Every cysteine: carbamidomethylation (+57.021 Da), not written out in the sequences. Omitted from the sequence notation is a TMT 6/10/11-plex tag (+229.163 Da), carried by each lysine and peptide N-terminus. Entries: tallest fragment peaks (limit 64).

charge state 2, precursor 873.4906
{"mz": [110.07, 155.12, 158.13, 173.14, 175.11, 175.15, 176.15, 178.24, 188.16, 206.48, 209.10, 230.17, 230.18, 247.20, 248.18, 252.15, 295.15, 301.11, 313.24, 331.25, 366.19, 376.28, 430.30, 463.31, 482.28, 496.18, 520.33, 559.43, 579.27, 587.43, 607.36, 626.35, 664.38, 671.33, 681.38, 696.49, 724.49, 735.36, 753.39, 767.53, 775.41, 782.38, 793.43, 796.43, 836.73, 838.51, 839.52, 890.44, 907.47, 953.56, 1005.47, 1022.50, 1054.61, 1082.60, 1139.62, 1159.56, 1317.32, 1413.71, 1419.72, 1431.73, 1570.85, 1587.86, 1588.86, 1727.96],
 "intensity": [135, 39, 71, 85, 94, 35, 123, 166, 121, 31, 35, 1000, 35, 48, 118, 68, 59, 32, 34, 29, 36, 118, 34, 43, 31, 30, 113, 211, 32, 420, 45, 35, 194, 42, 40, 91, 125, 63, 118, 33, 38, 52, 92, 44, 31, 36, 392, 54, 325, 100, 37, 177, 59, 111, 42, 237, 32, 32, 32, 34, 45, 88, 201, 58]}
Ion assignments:
- y1 +K, 376.28
- y2 +S, 463.31
- y3 +G, 520.33
- y4 +S, 607.36
- y5 +G, 664.38
- y6 +E, 793.43
- y7 +N, 907.47
- y8 +D, 1022.50
- y9 +H, 1159.56
- b1 +K, 587.43
- b2 +H, 724.49
- b3 +D, 839.52
- b4 +N, 953.56
- b5 +E, 1082.60
- b6 +G, 1139.62
- y6-H2O, 775.41
- y7-NH3, 890.44
- y8-NH3, 1005.47
- a1, 559.43
- a2, 696.49
- a5, 1054.61
- int HDNE, 496.18
- tag ion, 230.17
Rank 1: KHDNEGSGSK
Match probability: 99%
Modified residues: only the fixed ones
Molecular formula: C65[13C]12H127N18[15N]3O24
Precursor error: -0.6 ppm
Explained intensity: 62%
Taxon: Homo sapiens
Observed mass: 1744.967 Da

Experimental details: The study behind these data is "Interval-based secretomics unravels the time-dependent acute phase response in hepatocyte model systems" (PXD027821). Source species: Homo sapiens. The sample: material: secretome (cell culture supernatant). The digesting enzyme was trypsin. Acquired on Q Exactive.